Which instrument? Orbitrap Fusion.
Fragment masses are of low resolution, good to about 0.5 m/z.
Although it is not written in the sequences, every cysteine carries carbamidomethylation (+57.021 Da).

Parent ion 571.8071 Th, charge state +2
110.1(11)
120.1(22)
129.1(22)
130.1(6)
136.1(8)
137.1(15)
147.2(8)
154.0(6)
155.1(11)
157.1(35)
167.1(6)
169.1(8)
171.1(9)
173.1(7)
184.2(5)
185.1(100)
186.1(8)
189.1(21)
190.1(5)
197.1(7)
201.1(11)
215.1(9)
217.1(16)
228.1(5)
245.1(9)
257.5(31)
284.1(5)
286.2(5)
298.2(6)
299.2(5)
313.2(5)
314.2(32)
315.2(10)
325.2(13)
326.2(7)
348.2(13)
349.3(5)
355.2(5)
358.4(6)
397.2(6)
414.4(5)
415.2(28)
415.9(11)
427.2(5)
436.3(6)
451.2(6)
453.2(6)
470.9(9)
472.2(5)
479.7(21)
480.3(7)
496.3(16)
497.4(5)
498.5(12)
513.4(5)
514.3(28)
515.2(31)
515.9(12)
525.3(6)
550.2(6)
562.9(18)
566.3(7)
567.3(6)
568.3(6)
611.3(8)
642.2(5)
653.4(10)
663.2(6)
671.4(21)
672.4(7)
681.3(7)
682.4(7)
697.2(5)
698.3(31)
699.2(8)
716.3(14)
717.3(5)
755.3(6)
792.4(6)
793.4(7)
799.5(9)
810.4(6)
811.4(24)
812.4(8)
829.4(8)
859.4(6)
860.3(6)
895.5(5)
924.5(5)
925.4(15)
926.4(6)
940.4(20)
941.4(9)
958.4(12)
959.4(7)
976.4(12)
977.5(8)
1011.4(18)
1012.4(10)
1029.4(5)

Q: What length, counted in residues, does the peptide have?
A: Length: 9 residues.

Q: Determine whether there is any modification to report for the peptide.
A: Yes, as follows: a heavy SILAC label on R8 and a heavy SILAC label on R9.

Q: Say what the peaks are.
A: y5 716.3 | y6 +L 829.4 | y6²⁺ 415.2 | y8 +AE 1029.4 | y8²⁺ 515.2 | b3 +LAE 314.2 | b4 +L 427.2 | b7 +SDY 792.4 | y5-H2O 698.3 | a2 157.1 | a3 286.2 | y1 or b2 185.1 | y7-H2O²⁺ or b8-H2O²⁺ 470.9 | y7²⁺ or b8²⁺ 479.7 | b5-H2O or y3-H2O 496.3 | y3 or b5 514.3 | b6-H2O or y4-H2O 611.3 | b8-H2O or y7-H2O 940.4 | y7 or b8 958.4 | precursor-H2O²⁺ 562.9 | immonium Y 136.1 | y5-H2O iso1 699.2 | y5 iso1 717.3

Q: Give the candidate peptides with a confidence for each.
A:
- LAELSDYR(+10)R(+10) [99%]

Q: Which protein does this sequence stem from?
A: RNA-binding protein 14 (RBM14, Q96PK6), residues 608 to 616.

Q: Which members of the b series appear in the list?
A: b3, b4 and b7.